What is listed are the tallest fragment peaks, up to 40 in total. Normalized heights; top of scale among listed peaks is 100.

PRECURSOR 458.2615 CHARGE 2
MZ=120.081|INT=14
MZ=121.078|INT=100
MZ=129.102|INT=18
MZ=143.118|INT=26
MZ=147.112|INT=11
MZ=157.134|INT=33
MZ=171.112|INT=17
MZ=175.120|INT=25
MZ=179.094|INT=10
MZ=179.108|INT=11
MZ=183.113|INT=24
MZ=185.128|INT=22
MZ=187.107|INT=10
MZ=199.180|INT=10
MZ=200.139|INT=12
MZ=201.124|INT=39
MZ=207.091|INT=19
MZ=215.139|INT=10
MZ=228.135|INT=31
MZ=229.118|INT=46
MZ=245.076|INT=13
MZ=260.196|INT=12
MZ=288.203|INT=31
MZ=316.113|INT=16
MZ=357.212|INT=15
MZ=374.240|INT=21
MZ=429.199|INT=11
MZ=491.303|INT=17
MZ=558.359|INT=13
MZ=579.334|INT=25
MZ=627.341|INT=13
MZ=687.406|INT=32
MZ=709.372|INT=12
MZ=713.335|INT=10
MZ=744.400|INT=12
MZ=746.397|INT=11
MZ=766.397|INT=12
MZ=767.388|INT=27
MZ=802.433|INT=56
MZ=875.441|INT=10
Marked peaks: y1 at 147.112 | y2 at 260.196 | y3 at 374.240 | y5 at 558.359 | y6 at 687.406 | y7 at 802.433 | b2 at 229.118 | b4 at 429.199 | y1-H2O at 129.102 | y3-NH3 at 357.212 | a2 at 201.124 | int(DEA) at 316.113
Assignment: IDEAINLK (secure)
Modifications: none
Calculated mass: 914.5073 Da
Matched intensity: 34%
Bonds covered: 7 of 7
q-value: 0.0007
Protein: Probable voltage-gated potassium channel subunit beta (LOC112292766, A9SIQ5)
Position in protein: 313-320
Precursor neutral mass: 914.508 Da
Stretches of unproven order: none

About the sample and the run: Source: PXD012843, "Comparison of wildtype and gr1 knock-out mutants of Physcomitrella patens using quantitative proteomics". This sample is of Physcomitrium patens origin. The study asks how loss of the plastid/mitochondrial glutathione reductase GR1 affects the moss proteome and redox balance. Wild-type background (redox sensor line) and gr1 knockout protonema were metabolically labelled with 15N and mixed, under low light or after 1 h of high light, with one label swap per light condition. Conditions of this sample: material: protonema; treatment: high light; time: 1 h; mixed genotypes: wild type background (plastid roGFP2 sensor line) and gr1 knockout. The protein sample was treated with trypsin for digestion. Instrument: Q Exactive (fragmentation by HCD).